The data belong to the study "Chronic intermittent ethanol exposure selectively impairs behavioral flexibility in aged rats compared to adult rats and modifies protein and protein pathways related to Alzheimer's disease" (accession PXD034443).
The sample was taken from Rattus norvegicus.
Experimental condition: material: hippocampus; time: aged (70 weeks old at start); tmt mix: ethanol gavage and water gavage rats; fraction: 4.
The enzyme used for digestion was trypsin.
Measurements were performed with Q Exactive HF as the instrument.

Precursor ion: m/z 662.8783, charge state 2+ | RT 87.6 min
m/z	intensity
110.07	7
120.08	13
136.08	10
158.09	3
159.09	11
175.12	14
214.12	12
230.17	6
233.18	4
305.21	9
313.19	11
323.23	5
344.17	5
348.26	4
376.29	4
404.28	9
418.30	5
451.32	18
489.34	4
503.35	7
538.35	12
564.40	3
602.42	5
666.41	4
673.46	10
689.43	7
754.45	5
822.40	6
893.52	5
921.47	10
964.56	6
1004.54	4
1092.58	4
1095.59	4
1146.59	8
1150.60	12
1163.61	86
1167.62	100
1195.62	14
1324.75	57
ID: (tmtpro)-VVWFGAWR
Certainty: very strong, 99%
Mods: a TMTpro tag on the N-terminus
Backbone bonds with an ion: 6 of 7
Taxon: Rattus norvegicus
Observed mass: 1323.742 Da
Peptide ends: one end was not made by the enzyme
Order taken from the database: F4-G5
Annotation:
immonium F: 120.08
y1-NH3: 158.09
immonium W: 159.09
y1: 175.12
intact tag: 305.21
y2-NH3: 344.17
a1: 376.29
b1: 404.28
b2: 503.35
b3: 689.43
y6: 822.40
b5: 893.52
y7: 921.47
b6: 964.56
p: 1324.75